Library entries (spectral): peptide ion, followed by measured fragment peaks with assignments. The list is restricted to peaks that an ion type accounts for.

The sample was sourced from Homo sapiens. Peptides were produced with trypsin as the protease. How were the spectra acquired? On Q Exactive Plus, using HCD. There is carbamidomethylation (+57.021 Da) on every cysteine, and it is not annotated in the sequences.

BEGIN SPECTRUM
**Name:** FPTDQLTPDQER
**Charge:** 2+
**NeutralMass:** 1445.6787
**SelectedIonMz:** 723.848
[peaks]
pico 101.071 intens. 11 [Imm-Q]
pico 120.080 intens. 52 [Imm-F]
pico 171.112 intens. 33 [internal-PT-28]
pico 175.118 intens. 48 [y(1)]
pico 199.070 intens. 12 [internal-TD-18]
pico 199.107 intens. 16 [internal-PT]
pico 215.138 intens. 12 [internal-LT]
pico 217.081 intens. 28 [internal-TD]
pico 217.132 intens. 35 [a(2)]
pico 244.092 intens. 15 [internal-DQ]
pico 245.127 intens. 25 [b(2)]
pico 304.159 intens. 10 [y(2)]
pico 314.131 intens. 19 [internal-PTD]
pico 346.175 intens. 11 [b(3)]
pico 432.218 intens. 53 [y(3)]
pico 442.189 intens. 18 [internal-PTDQ]
pico 461.197 intens. 16 [b(4)]
pico 547.243 intens. 17 [y(4)]
pico 589.256 intens. 11 [b(5)]
pico 627.269 intens. 11 [y(5)-17]
pico 644.296 intens. 100 [y(5)]
pico 650.308 intens. 29 [y(11)^2]
pico 714.832 intens. 11 [prec-18^2]
pico 745.342 intens. 56 [y(6)]
pico 858.425 intens. 47 [y(7)]
pico 969.459 intens. 14 [y(8)-17]
pico 986.480 intens. 26 [y(8)]
pico 1101.513 intens. 32 [y(9)]
pico 1202.557 intens. 35 [y(10)]
END SPECTRUM
How sure: 0.99

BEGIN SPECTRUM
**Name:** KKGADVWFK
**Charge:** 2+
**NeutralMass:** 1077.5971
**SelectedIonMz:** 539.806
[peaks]
pico 84.081 intens. 100 [Imm-K-17]
pico 101.107 intens. 10 [a(1)]
pico 120.080 intens. 39 [Imm-F]
pico 129.102 intens. 98 [y(1)-18]
pico 130.086 intens. 24 [y(1)-17]
pico 147.112 intens. 39 [y(1)]
pico 159.092 intens. 7 [Imm-W]
pico 240.171 intens. 4 [b(2)-17]
pico 257.198 intens. 6 [b(2)]
pico 294.179 intens. 21 [y(2)]
pico 475.758 intens. 5 [y(8)^2]
pico 480.258 intens. 13 [y(3)]
pico 500.280 intens. 9 [b(5)]
pico 531.288 intens. 5 [prec-17^2]
pico 579.326 intens. 17 [y(4)]
pico 694.349 intens. 8 [y(5)]
pico 785.428 intens. 6 [b(7)]
pico 822.409 intens. 30 [y(7)]
pico 932.496 intens. 4 [b(8)]
pico 950.504 intens. 12 [y(8)]
END SPECTRUM
How sure: 0.99